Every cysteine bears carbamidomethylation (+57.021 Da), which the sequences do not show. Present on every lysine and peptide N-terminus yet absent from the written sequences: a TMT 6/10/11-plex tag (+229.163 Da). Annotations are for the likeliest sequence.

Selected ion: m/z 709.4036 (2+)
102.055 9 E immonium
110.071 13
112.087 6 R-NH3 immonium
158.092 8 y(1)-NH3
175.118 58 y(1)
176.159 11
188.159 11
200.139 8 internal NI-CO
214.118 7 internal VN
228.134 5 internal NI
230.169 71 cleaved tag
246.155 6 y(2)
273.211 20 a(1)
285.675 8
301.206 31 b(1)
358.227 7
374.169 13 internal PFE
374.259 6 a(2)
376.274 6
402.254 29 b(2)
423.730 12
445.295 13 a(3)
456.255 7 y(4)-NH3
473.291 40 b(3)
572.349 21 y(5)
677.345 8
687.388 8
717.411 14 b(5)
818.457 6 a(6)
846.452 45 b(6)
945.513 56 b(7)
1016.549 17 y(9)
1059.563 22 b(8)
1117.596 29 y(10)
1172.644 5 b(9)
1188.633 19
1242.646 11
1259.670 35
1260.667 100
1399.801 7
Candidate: ATAPFEVNIAR
Match confidence: 0.99
Other candidates: nothing close
Elemental formula: C61[13C]4H105N16[15N]O18
Monoisotopic mass: 1416.7928 Da
Precursor mass error: -0.1 ppm
Explained intensity: 68%
Protein's organism: Nematostella vectensis
Precursor neutral mass: 1416.793 Da
Order not shown by the fragments: P4-F5

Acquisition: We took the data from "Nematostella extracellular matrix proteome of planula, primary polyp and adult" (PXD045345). Source organism: Nematostella vectensis. The sample: material: decellularized mesoglea (extracellular matrix). Digestion of the proteins employed trypsin. Measurements were performed with Q Exactive as the instrument.